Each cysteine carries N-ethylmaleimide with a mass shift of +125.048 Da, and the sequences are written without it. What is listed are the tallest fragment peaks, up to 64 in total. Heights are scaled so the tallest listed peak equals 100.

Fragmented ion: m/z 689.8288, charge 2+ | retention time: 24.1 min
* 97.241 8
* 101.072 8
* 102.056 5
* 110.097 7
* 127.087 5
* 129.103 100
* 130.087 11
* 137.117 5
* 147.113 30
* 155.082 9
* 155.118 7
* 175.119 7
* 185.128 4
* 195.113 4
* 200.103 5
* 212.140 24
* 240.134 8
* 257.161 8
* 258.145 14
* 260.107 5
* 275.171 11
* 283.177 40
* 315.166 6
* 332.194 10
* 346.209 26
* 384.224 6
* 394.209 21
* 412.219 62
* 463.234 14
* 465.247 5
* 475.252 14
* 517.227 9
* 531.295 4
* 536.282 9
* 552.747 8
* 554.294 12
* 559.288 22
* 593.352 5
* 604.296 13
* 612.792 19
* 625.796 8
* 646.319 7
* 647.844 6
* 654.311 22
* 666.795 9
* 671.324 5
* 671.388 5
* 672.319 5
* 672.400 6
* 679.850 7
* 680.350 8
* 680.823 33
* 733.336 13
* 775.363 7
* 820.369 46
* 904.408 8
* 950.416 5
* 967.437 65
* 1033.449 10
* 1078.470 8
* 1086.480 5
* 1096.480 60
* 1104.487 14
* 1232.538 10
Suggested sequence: [Delta:H(2)C(2)]-AGKEFSEEEAQK
Assignment confidence: 80%
Lower-ranked matches: none of these (20%)
What each peak is:
129.103 y1-H2O
967.437 y8
412.219 b4
1096.480 y9
820.369 y7
283.177 b3
680.823 p-H2O^2+
147.113 y1
346.209 y3
559.288 b5
394.209 b4-H2O
612.792 y10^2+
1104.487 b10
258.145 y2-NH3
475.252 y4
733.336 y6
604.296 y5
275.171 y2
130.087 y1-NH3
1232.538 b11
1033.449 b9
517.227 b9^2+
155.082 b2
904.408 b8
101.072 immonium Q
552.747 b10^2+
257.161 y2-H2O
1078.470 y9-H2O
646.319 b6
775.363 b7
384.224 a4
315.166 int(GKE)
200.103 int(AQ)
1086.480 b10-H2O
127.087 a2
102.056 immonium E
950.416 y8-NH3
531.295 a5

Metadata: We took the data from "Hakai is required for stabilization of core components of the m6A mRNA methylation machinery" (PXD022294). The biological material was derived from Drosophila melanogaster. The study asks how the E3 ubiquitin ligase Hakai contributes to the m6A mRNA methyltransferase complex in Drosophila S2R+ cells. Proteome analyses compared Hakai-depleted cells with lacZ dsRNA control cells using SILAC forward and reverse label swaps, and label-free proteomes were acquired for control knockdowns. Sample details: strain: S2R+; material: cells; silac mix: Hakai knockdown (heavy) vs lacZ control knockdown (light), forward. Digestion protease: trypsin. Mass spectrometer Q Exactive Plus, fragmentation HCD.